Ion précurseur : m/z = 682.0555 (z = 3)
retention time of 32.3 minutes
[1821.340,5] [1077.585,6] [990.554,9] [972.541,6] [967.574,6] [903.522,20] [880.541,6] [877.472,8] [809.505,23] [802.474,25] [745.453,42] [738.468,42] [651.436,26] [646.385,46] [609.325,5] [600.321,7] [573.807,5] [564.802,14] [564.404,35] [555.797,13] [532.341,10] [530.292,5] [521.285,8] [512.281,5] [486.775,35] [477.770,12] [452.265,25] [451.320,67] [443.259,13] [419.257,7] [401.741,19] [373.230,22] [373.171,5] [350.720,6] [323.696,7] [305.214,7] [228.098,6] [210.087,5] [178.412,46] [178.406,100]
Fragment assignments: 451.320 is y1 +K[+304.2071] | 564.404 is y2 +L | 651.436 is y3 +S | 738.468 is y4 +S | 809.505 is y5 +A | 880.541 is y6 +A | 967.574 is y7 +S | 419.257 is b1 +[+304.2071]-N | 532.341 is b2 +L | 646.385 is b3 +N | 745.453 is b4 +V | 802.474 is b5 +G | 903.522 is b6 +T | 990.554 is b7 +S | 1077.585 is b8 +S | 972.541 is b7-H2O | 305.214 is whole tag
Call: [+304.2071]-NLNVGTSSSAASSLK[+304.2071] (0.99)
Modified residues: a TMTpro tag on the N-terminus and a TMTpro tag on K15; Precursor error: -0.5 ppm; Share of listed intensity explained: 50%; Backbone bonds with an ion: 14 of 14; Measured neutral mass: 2043.145 Da; Peptide ends: one end was not made by the enzyme; Order not fixed by the main ion series: none

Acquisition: Taxon: Homo sapiens. Experimental condition: strain: HCT116; material: cell lysate; extract: soluble fraction after 48-58 °C heat gradient; multiplexed treatments: water control, O-acetyl-ADP-ribose, ADP-ribose, nicotinamide, NAD, AMP (1 mM each). Digestion enzyme: trypsin. Note that the data were acquired on Orbitrap Fusion Lumos with HCD fragmentation.